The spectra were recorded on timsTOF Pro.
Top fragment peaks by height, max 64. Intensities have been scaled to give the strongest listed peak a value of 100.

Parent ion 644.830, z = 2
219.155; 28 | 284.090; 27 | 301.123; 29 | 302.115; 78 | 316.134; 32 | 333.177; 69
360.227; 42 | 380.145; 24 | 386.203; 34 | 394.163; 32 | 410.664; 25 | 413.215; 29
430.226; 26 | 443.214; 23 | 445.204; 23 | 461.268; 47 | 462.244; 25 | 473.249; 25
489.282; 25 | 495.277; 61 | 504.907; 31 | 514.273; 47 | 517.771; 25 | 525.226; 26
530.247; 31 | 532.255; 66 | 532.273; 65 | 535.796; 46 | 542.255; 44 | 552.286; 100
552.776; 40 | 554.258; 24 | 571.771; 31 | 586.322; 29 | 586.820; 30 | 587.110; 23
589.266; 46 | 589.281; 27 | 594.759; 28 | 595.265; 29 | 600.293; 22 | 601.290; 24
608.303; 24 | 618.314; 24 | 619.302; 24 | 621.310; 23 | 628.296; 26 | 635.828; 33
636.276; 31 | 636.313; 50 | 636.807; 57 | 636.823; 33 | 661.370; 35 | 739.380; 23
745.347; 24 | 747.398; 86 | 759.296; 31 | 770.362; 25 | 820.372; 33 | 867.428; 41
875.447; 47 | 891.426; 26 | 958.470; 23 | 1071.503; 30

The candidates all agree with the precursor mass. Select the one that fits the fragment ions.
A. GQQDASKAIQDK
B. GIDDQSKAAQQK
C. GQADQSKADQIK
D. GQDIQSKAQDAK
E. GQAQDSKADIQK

D; GQDIQSKAQDAK. Matching b and y ions: 2 for A, 1 for B, 2 for C, 8 for D and 2 for E.

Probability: 95%
Marked peaks: 333.177 (y3 +DAK), 532.273 (y5 +AQ), 747.398 (y7 +SK), 875.447 (y8 +Q), 552.286 (y10²⁺ +DI), 542.255 (b5), 1071.503 (b10), 571.771 (b11²⁺ +A), 284.090 (b3-NH3), 525.226 (b5-NH3), 739.380 (b7-H2O), 635.828 (precursor-H2O²⁺), 636.313 (precursor-NH3²⁺)